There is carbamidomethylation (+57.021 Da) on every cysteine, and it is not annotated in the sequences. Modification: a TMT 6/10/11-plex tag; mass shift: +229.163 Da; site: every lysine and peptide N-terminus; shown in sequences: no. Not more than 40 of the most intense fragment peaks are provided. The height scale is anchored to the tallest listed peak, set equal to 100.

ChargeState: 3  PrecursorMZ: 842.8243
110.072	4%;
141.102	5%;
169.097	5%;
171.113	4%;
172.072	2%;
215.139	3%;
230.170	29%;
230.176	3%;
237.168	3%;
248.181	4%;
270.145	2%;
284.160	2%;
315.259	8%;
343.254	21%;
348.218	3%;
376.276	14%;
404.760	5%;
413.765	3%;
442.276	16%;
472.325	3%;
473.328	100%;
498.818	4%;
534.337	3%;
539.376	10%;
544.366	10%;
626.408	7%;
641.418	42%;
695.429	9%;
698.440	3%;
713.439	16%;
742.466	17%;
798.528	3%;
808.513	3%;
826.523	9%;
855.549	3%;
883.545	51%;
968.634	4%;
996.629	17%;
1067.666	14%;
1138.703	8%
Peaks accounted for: 376.276 y1; 473.328 y2; 237.168 y2++; 544.366 y3; 641.418 y4; 742.466 y5; 855.549 y6; 343.254 b1; 539.376 b3; 626.408 b4; 713.439 b5; 826.523 b6; 883.545 b7; 996.629 b8; 1067.666 b9; 1138.703 b10; 695.429 b5-H2O; 808.513 b6-H2O; 315.259 a1; 798.528 a6; 968.634 a8; 141.102 internal PA-CO; 169.097 internal PA; 171.113 internal LG; 172.072 internal NG; 215.139 internal IT; 270.145 internal TPA; 284.160 internal PVS; 230.170 tag ion
Proposed peptide: LPVSSLGLAASTNGSSITPAPK
P(correct): 0.99
Modifications: only the fixed ones
Chemical formula: C106[13C]8H194N26[15N]2O35
Precursor error: +1.6 ppm
Matched intensity: 89%
Bonds covered: 15 of 21
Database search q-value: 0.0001
Protein: AT-rich interactive domain-containing protein 3A (ARID3A, Q99856)
Protein positions: 375-396
Residues the ladder does not order: P2-V3, S11-S16

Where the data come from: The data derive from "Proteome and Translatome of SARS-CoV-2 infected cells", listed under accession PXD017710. Sample organism: Homo sapiens. Experimental condition: run type: fraction series; material: cells; fraction: 8. Enzyme used for proteolysis: trypsin. Fragmentation was carried out by HCD, with Q Exactive HF as the instrument.